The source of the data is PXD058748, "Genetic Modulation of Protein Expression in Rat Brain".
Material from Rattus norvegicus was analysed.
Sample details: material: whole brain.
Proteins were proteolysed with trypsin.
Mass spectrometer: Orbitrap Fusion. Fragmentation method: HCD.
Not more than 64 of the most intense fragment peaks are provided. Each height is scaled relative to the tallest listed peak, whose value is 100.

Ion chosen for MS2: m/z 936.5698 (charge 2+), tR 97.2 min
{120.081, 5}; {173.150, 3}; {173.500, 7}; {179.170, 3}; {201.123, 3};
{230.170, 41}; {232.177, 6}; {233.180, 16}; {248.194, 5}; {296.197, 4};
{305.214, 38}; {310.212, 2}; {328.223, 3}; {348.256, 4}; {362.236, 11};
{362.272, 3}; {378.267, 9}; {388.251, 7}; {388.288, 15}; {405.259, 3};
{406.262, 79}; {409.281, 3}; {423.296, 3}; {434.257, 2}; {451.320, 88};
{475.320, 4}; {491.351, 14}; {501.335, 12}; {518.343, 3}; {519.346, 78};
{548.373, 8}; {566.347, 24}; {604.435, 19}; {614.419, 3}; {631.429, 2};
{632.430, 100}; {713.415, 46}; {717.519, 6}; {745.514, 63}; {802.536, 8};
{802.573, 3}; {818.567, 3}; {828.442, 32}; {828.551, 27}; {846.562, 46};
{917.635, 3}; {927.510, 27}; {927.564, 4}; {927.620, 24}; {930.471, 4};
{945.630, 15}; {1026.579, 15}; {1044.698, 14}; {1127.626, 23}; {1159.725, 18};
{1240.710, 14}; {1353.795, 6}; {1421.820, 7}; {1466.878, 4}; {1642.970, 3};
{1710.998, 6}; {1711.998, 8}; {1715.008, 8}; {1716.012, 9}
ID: (+304.21)-TLLLTVVDFDK(+304.21) [very strong]
Precursor error: -0.8 ppm; Share of listed intensity explained: 81%; Bond coverage: 10 of 10; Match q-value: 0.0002; From protein: Synaptotagmin-17 (Syt17, Q62807); Location: 273-283; Measured neutral mass: 1871.125 Da; Order taken from the database: none
Identified fragments:
451.320	y1
566.347	y2
713.415	y3
828.442	y4
927.510	y5
1026.579	y6
1127.626	y7
1240.710	y8
1353.795	y9
1466.878	y10
406.262	b1
519.346	b2
632.430	b3
745.514	b4
846.562	b5
945.630	b6
1044.698	b7
1159.725	b8
1421.820	b10
501.335	b2-H2O
614.419	b3-H2O
828.551	b5-H2O
927.620	b6-H2O
378.267	a1
491.351	a2
604.435	a3
717.519	a4
818.567	a5
917.635	a6
927.564	precursor-H2O²⁺
201.123	int TV
310.212	int LLT-H2O
328.223	int LLT
120.081	imm. F
305.214	cleaved tag